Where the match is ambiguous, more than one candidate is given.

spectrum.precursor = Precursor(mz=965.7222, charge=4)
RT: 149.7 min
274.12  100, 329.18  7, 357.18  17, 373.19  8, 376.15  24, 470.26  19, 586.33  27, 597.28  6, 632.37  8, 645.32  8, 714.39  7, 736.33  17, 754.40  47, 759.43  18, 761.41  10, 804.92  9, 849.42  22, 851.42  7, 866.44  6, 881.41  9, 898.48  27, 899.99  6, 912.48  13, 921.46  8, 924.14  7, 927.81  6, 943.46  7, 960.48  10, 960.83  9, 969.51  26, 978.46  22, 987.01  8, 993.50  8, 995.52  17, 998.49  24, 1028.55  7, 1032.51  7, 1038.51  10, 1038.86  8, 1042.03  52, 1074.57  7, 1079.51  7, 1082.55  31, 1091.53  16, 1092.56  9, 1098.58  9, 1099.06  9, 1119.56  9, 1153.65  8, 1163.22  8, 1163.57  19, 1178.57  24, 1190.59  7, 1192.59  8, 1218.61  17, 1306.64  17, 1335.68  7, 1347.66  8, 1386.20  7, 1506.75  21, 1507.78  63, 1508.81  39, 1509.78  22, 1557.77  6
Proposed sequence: SWVNQMESQTGEASKLPYDVTPEQALAHEEVKTR via the M+1 peak [medium, 80%]; or SWVNQMESQ[+0.9840]TGEASKLPYDVTPEQALAHEEVKTR [very low, 10%]; or something else [very low, 10%]
A deamidated peptide is hard to tell from a heavier isotope of the unmodified one.
Taxon: Homo sapiens
Peak assignments (best match):
ion	m/z
y5	632.37
y6	761.41
y7	898.48
y8	969.51
y10	1153.65
y13	1507.78
y13(2+)	754.40
y14(2+)	804.92
y17(2+)	993.50
y18(2+)	1042.03
y19(2+)	1098.58
y27(3+)	995.52
y28(3+)	1038.51
b2	274.12
b3	373.19
b5-H2O	597.28
int(PYD)	376.15

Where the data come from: Sample origin: Homo sapiens. Conditions of this sample: material: colon mucosa biopsy; clinical group: rheumatoid arthritis, gastrointestinal healthy; method: label-free LC-MS/MS, Q Exactive Plus, positive DDA. The peptides result from digestion with trypsin. Dissociation method: HCD.